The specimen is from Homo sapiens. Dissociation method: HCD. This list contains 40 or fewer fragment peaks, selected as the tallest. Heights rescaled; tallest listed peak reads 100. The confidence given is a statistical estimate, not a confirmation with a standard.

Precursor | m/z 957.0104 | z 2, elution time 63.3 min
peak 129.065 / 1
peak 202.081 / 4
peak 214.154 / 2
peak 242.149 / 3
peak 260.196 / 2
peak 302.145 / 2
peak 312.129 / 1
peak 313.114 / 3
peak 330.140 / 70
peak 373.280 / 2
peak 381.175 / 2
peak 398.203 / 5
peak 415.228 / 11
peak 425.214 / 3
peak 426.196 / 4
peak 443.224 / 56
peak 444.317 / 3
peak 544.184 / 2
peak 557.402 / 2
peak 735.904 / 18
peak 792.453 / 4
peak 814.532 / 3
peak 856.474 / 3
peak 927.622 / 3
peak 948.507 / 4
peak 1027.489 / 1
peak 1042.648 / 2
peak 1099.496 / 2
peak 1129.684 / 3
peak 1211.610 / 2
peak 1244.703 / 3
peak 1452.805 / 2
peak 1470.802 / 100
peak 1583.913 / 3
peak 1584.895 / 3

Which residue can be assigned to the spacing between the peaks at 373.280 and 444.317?
Peak-to-peak difference 71.037; matches alanine (A), residue mass 71.037.

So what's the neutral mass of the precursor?
It is 1912.006 Da, since (m/z − 1.00728) × 2 gives that value.

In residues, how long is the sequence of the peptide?
Residue count: 18.

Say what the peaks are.
260.196 -> y(2) | 373.280 -> y(3) | 444.317 -> y(4) | 557.402 -> y(5) | 814.532 -> y(8) | 927.622 -> y(9) | 1042.648 -> y(10) | 1129.684 -> y(11) | 1244.703 -> y(12) | 1470.802 -> y(14) | 735.904 -> y(14)^2+ | 792.453 -> y(15)^2+ | 856.474 -> y(16)^2+ | 202.081 -> b(2) | 330.140 -> b(3) | 443.224 -> b(4) | 1099.496 -> b(10) | 312.129 -> b(3)-H2O | 313.114 -> b(3)-NH3 | 425.214 -> b(4)-H2O | 426.196 -> b(4)-NH3 | 302.145 -> a(3) | 415.228 -> a(4) | 948.507 -> p-NH3^2+ | 214.154 -> internal-QI-CO | 242.149 -> internal-QI | 544.184 -> internal-PEDSD

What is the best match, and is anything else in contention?
SNQIPEDSDLGTVIALIK
Estimated probability: 99%

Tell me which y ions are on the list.
y2, y3, y4, y5, y8, y9, y10, y11, y12, y14, y15 and y16.

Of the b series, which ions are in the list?
b2, b3, b4 and b10.

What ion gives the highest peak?
That's y(14) at m/z 1470.802, in other words the last 14 residues (PEDSDLGTVIALIK), charge 1+.